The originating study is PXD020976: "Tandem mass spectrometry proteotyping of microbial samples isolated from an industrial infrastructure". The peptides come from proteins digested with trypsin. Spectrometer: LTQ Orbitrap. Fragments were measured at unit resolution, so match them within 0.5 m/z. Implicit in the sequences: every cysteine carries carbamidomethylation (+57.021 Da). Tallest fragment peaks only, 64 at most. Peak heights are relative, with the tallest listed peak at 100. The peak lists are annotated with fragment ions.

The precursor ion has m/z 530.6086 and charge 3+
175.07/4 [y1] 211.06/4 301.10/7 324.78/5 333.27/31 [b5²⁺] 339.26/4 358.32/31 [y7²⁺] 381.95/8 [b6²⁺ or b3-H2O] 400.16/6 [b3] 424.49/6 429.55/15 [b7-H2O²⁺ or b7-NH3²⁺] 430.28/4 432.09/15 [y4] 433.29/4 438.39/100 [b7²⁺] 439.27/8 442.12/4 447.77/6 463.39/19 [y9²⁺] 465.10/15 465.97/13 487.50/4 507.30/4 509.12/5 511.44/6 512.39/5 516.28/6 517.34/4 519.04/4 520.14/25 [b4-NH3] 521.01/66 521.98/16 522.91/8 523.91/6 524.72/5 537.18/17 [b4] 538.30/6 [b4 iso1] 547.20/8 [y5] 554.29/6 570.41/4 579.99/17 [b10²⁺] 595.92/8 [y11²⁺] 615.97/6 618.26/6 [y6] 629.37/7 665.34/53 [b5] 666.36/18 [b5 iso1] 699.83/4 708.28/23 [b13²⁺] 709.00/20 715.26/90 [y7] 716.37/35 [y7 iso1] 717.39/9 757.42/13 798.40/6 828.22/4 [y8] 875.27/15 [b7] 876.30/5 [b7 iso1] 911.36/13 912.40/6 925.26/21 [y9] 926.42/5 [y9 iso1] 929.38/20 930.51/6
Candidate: NREHKPLPADAADR, 0.99
Modified residues: none
Elemental formula: C66H108N24O22
Monoisotopic mass: 1588.8070 Da
Precursor error: -1.9 ppm
Share of listed intensity explained: 63%
Backbone bonds with an ion: 9 of 13
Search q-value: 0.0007
Order not fixed by the main ion series: N1-E3, A11-D13